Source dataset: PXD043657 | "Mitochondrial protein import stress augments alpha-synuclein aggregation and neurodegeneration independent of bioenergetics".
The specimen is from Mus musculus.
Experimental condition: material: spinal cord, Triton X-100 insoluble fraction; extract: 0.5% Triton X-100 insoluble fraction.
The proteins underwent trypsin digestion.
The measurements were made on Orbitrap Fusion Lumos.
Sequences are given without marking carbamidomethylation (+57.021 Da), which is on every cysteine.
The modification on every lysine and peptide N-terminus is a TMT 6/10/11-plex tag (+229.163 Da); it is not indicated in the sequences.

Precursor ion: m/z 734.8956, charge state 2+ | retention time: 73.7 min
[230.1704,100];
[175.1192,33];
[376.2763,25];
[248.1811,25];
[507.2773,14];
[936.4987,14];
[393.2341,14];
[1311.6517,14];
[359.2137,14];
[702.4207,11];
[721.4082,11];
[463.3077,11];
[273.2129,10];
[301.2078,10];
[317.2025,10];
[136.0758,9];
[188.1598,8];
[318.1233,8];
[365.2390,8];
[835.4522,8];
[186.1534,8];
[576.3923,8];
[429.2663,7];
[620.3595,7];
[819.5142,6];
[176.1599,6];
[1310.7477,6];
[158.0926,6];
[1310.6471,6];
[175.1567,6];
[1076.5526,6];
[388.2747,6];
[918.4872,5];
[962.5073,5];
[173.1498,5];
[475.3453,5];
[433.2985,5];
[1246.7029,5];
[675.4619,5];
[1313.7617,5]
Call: YNLTNTVVCR (99%)
Formula: C60[13C]4H106N17[15N]O19S
Theoretical neutral mass: 1467.7707 Da
Mass error: +4.1 ppm
Share of listed intensity explained: 52%
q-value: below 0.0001
Protein match: Oxysterol-binding protein-related protein 11 (Osbpl11, Q8CI95)
Protein positions: 626-635
Neutral mass: 1467.777 Da
Annotation: 136.0758 is Imm-Y, 158.0926 is y1-NH3, 175.1192 is y1, 230.1704 is cleaved tag, 318.1233 is y2-NH3, 365.2390 is a1, 393.2341 is b1, 507.2773 is b2, 620.3595 is b3, 721.4082 is b4, 835.4522 is b5, 918.4872 is b6-H2O, 936.4987 is b6, 962.5073 is y8, 1076.5526 is y9